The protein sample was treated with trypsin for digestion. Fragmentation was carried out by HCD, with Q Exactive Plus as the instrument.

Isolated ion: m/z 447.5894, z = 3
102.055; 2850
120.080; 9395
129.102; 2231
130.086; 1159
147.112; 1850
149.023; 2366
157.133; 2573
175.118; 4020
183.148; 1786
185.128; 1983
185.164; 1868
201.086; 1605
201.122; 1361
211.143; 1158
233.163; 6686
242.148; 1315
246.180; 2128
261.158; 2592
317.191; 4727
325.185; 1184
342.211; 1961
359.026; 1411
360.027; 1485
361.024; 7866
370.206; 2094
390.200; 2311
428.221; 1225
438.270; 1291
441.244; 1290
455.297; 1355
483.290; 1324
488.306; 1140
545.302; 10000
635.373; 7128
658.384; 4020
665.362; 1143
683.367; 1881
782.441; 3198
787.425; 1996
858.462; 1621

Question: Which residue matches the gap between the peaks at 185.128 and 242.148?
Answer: That is a gap of 57.020, so it matches glycine (G) (residue mass 57.021).

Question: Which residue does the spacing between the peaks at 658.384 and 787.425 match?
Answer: The difference is 129.041, which corresponds to glutamate (E), residue mass 129.043.

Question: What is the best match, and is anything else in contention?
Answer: LAGAGLAELVEAAR, 99%

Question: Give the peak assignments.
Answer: 175.118: y1, 317.191: y3, 545.302: y5, 658.384: y6, 787.425: y7, 858.462: y8, 185.128: b2, 242.148: b3, 370.206: b5, 483.290: b6, 683.367: b8, 428.221: y4-H2O, 665.362: b8-H2O, 157.133: a2, 342.211: a5, 455.297: a6, 102.055: Imm-E

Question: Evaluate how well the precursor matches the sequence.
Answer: Referenced to the computed m/z of 447.5893, the error is +0.3 ppm.

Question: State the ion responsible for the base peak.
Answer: The signal at m/z 545.302 corresponds to y5, namely the last 5 residues (VEAAR), charge 1+.

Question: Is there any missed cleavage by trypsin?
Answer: There are none.

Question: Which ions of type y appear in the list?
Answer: y1, y3, y5, y6, y7 and y8.